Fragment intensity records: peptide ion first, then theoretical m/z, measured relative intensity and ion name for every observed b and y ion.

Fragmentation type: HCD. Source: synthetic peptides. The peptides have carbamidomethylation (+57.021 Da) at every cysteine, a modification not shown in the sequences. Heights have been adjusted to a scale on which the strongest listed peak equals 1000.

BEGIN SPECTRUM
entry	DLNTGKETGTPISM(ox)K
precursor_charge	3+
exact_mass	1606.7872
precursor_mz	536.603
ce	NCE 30
Mass | Rel. Int. | Ion
147.113 | 216 | y1
229.118 | 347 | b2
294.148 | 50 | y2
296.162 | 1000 | y5++
343.161 | 103 | b3
346.686 | 40 | y6++
381.180 | 290 | y3
444.209 | 70 | b4
494.264 | 128 | y4
501.230 | 33 | b5
582.800 | 144 | y11++
591.317 | 896 | y5
633.324 | 236 | y12++
690.345 | 606 | y13++
692.365 | 38 | y6
749.386 | 101 | y7
758.368 | 62 | b7
850.434 | 57 | y8
916.437 | 106 | b9
979.477 | 47 | y9
1017.485 | 66 | b10
END SPECTRUM

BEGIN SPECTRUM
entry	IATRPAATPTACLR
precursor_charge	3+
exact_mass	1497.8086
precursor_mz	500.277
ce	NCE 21
Mass | Rel. Int. | Ion
175.119 | 6 | y1
185.128 | 83 | b2
221.642 | 2 | b4++
224.620 | 2 | y3++
260.139 | 5 | y4++
286.176 | 2 | b3
288.203 | 6 | y2
305.687 | 10 | b6++
310.663 | 2 | y5++
341.206 | 47 | b7++
359.189 | 1000 | y6++
391.730 | 362 | b8++
409.713 | 74 | y7++
440.256 | 10 | b9++
442.277 | 13 | b4
448.234 | 46 | y3
490.780 | 24 | b10++
519.271 | 109 | y4
526.298 | 5 | b11++
529.277 | 6 | y10++
606.314 | 2 | b12++
607.327 | 6 | y11++
610.367 | 16 | b6
620.318 | 127 | y5
657.851 | 263 | y12++
662.856 | 3 | b13++
681.404 | 187 | b7
693.370 | 182 | y13++
717.371 | 501 | y6
782.452 | 438 | b8
818.419 | 10 | y7
END SPECTRUM

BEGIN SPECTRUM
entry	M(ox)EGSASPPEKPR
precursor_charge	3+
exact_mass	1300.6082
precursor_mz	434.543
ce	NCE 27
Mass | Rel. Int. | Ion
175.119 | 11 | y1
200.637 | 7 | y3++
272.172 | 75 | y2
277.085 | 105 | b2
313.685 | 119 | y5++
334.107 | 31 | b3
362.211 | 1000 | y6++
400.267 | 98 | y3
405.727 | 384 | y7++
421.139 | 26 | b4
441.246 | 95 | y8++
484.762 | 84 | y9++
492.176 | 17 | b5
513.272 | 406 | y10++
529.309 | 107 | y4
577.794 | 84 | y11++
579.208 | 48 | b6
626.362 | 530 | y5
676.261 | 1 | b7
723.415 | 242 | y6
810.447 | 45 | y7
881.484 | 10 | y8
968.516 | 3 | y9
END SPECTRUM

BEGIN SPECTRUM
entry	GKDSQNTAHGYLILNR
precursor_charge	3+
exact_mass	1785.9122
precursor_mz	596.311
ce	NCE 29
Mass | Rel. Int. | Ion
175.119 | 192 | y1
186.124 | 339 | b2
289.162 | 62 | y2
301.151 | 124 | b3
402.246 | 130 | y3
470.218 | 137 | b9++
493.283 | 277 | y8++
498.728 | 109 | b10++
515.330 | 155 | y4
580.260 | 83 | b11++
628.414 | 220 | y5
636.346 | 133 | y11++
700.376 | 93 | y12++
743.892 | 403 | y13++
749.886 | 43 | b14++
801.405 | 1000 | y14++
806.908 | 43 | b15++
848.499 | 489 | y7
985.558 | 156 | y8
1056.595 | 53 | y9
END SPECTRUM

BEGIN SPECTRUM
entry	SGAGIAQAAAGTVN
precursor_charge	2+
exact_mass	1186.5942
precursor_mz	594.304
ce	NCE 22
Mass | Rel. Int. | Ion
133.061 | 1000 | y1
145.061 | 9 | b2
216.098 | 23 | b3
232.129 | 300 | y2
273.119 | 56 | b4
333.177 | 30 | y3
386.203 | 204 | b5
390.198 | 149 | y4
457.241 | 90 | b6
461.235 | 202 | y5
532.273 | 140 | y6
585.299 | 308 | b7
603.310 | 149 | y7
656.336 | 118 | b8
727.373 | 149 | b9
731.368 | 63 | y8
798.410 | 191 | b10
802.405 | 117 | y9
855.432 | 74 | b11
956.480 | 271 | b12
1055.548 | 182 | b13
END SPECTRUM